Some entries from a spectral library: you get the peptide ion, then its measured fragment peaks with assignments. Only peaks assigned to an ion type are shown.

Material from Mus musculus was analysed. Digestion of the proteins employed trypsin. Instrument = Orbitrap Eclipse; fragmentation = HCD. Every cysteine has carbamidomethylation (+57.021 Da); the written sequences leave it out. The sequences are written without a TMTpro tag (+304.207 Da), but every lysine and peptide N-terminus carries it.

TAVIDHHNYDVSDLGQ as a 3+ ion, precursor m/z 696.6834
110.0715 20 Imm-H
147.0767 34 y1
187.0715 34 y2-NH3
204.0980 36 y2
252.1095 7 internal-HN
275.1257 6 internal-HH
305.2148 5 tag ion
406.2627 9 b1
471.2730 11 b6++
477.2997 17 b2
530.2002 12 internal-HNYD
539.8027 23 b7++
576.3684 25 b3
587.8187 8 b8-H2O++
596.8242 42 b8++
678.3557 19 b9++
689.4526 14 b4
726.8636 12 b10-H2O++
727.3561 11 b10-NH3++
735.8694 100 b10++
785.4037 18 b11++
804.4794 66 b5
819.9147 10 b12-H2O++
828.9200 4 b12++
877.4278 16 b13-H2O++
886.4330 69 b13++
913.5433 11 a6
941.5381 35 b6
1078.5973 4 b7
Probability: 99%

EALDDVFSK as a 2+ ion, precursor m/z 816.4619
305.2145 26 tag ion
406.2624 14 a1
434.2573 42 b1
451.3200 32 y1
505.2944 29 b2
538.3520 46 y2
618.3779 20 b3
685.4200 47 y3
733.4044 30 b4
784.4888 36 y4
848.4316 100 b5
899.5151 21 y5
919.5020 7 a6
947.5000 44 b6
1014.5424 19 y6
1066.5734 7 a7
1094.5671 30 b7
1127.6266 9 y7
1181.5991 14 b8
1198.6619 21 y8
Probability: 99%